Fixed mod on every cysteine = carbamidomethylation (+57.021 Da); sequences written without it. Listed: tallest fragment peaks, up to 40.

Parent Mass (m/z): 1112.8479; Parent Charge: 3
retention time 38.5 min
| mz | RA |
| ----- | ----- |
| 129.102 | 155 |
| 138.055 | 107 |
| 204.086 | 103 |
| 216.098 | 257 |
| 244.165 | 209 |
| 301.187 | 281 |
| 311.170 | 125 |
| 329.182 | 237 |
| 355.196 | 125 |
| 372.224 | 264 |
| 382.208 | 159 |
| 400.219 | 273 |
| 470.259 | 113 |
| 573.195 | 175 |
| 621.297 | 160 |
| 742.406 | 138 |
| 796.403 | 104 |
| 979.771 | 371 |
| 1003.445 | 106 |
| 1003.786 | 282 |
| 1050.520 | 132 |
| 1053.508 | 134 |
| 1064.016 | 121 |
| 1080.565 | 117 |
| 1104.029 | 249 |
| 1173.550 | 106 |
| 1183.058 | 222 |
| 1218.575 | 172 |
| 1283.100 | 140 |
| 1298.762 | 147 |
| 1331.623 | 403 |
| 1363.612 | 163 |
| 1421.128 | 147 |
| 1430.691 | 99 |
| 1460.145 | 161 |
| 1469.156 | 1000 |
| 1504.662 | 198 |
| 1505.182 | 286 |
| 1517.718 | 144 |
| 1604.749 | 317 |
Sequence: SAGLAPDCEASATAETTVSSVGTCEAAGKSPEPK
How sure: 0.90
Lower-ranked matches: none in contention
PTMs: only the fixed ones
Chemical formula: C135H222N38O56S2
Calculated monoisotopic mass: 3335.5133 Da
Mass error: +2.6 ppm
Cleavages seen: 16 of 33
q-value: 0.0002
Organism: Homo sapiens
Neutral mass: 3335.522 Da
Residues whose order the peaks leave open: S1-G3, P6-C8, S11-A12, A14-V18, G22-T23, C24-A27, G28-S30, P31-E32, P33-K34
Peak assignments: 244.165 (y2), 470.259 (y4), 742.406 (y7), 1173.550 (y11), 1331.623 (y13), 1430.691 (y14), 1517.718 (y15), 1604.749 (y16), 1053.508 (y21++), 1104.029 (y22++), 1183.058 (y24++), 1218.575 (y25++), 1283.100 (y26++), 1469.156 (y29++), 1504.662 (y30++), 216.098 (b3), 329.182 (b4), 400.219 (b5), 129.102 (y1-H2O), 355.196 (y3-H2O), 1460.145 (y29-H2O++), 311.170 (b4-H2O), 382.208 (b5-H2O), 301.187 (a4), 372.224 (a5), 573.195 (PDCEA internal)

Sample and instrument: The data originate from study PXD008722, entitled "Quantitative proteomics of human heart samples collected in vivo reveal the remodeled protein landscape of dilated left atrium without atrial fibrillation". The specimen is from Homo sapiens. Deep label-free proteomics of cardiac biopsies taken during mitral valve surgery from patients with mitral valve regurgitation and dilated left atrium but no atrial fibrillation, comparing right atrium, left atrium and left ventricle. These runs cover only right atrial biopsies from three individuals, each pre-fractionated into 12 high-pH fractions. Conditions of this sample: material: right atrium biopsy; clinical group: mitral valve regurgitation; fraction: 10. Proteins were proteolysed with trypsin. Spectra from Q Exactive, fragmentation method HCD.